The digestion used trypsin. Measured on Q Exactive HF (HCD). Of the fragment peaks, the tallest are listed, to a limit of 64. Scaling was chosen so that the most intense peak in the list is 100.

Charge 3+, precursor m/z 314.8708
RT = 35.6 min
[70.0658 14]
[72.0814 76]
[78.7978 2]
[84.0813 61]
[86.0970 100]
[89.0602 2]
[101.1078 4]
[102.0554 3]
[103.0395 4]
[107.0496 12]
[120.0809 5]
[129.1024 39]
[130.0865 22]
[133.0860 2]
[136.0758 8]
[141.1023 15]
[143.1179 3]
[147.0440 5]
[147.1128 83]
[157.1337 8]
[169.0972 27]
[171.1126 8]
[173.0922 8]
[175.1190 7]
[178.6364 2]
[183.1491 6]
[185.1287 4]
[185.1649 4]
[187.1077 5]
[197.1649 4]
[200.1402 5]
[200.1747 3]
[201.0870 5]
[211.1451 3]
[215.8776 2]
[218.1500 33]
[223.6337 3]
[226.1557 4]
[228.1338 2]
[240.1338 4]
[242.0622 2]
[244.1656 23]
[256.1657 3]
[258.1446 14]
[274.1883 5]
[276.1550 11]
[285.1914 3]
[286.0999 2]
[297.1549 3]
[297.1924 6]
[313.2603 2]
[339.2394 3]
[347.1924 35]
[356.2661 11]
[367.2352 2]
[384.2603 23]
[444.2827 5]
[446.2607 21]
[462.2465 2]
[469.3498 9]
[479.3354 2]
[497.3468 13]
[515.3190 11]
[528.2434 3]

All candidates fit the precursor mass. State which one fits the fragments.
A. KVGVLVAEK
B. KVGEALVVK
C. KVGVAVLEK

Final answer: A, KVGVLVAEK. For the b and y ions, the match counts are 8 for A, 2 for B and 4 for C.

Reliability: 99%
Fragment annotation:
m/z 72.0814: Imm-V
m/z 84.0813: Imm-K-NH3
m/z 86.0970: Imm-L/I
m/z 101.1078: a1
m/z 102.0554: Imm-E
m/z 129.1024: y1-H2O
m/z 130.0865: y1-NH3
m/z 143.1179: internal VA-CO
m/z 147.1128: y1
m/z 171.1126: internal VA
m/z 173.0922: internal AE-CO
m/z 200.1747: a2
m/z 201.0870: internal AE
m/z 211.1451: b2-NH3
m/z 223.6337: y4²⁺
m/z 256.1657: internal VGV
m/z 258.1446: y2-H2O
m/z 276.1550: y2
m/z 285.1914: b3
m/z 347.1924: y3
m/z 356.2661: a4
m/z 367.2352: b4-NH3
m/z 384.2603: b4
m/z 446.2607: y4
m/z 469.3498: a5
m/z 479.3354: b5-H2O
m/z 497.3468: b5